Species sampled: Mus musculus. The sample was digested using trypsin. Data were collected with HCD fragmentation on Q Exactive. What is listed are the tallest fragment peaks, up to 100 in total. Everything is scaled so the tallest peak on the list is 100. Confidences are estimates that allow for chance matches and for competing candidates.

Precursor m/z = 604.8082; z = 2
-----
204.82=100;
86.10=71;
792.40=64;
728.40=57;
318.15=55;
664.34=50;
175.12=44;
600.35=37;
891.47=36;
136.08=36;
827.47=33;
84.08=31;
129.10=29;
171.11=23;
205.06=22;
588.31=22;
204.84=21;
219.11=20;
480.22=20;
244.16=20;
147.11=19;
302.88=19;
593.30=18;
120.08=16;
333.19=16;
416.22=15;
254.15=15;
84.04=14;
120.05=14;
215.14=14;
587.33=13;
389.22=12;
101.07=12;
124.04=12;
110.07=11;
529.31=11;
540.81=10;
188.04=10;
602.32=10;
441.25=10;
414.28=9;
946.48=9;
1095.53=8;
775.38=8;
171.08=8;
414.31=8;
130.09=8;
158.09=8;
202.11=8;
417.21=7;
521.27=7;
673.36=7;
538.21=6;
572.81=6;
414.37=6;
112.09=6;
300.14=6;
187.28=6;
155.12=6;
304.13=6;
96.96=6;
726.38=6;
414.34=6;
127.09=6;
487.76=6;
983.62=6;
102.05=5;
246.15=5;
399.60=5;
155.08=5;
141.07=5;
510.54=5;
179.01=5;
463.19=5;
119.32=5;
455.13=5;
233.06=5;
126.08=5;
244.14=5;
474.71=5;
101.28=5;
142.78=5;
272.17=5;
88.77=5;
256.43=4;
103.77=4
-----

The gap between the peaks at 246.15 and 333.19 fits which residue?
The gap equals 87.04 and corresponds to serine (S), which has a residue mass of 87.03.

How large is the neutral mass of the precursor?
1207.602 Da, where the mass equals 2 times (m/z − 1.00728).

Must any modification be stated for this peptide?
Yes, the following: oxidation on M3 and oxidation on M8.

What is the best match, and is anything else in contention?
LGM[Oxidation]VQAIM[Oxidation]SAR [99%]

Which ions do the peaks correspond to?
* 175.12 = y1
* 246.15 = y2
* 333.19 = y3
* 480.22 = y4
* 593.30 = y5
* 664.34 = y6
* 792.40 = y7
* 891.47 = y8
* 1095.53 = y10
* 171.11 = b2
* 318.15 = b3
* 417.21 = b4
* 158.09 = y1-NH3
* 416.22 = y4-CH4SO
* 463.19 = y4-NH3
* 529.31 = y5-CH4SO
* 600.35 = y6-CH4SO
* 728.40 = y7-CH4SO
* 775.38 = y7-NH3
* 827.47 = y8-CH4SO
* 254.15 = b3-CH4SO
* 300.14 = b3-H2O
* 389.22 = a4
* 572.81 = p-CH4SO++
* 304.13 = int(GM[Oxidation]V)
* 84.04 = Q-NH3 immonium
* 86.10 = L/I immonium
* 101.07 = Q immonium
* 112.09 = R-NH3 immonium

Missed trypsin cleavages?
None were missed.

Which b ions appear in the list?
b2, b3 and b4.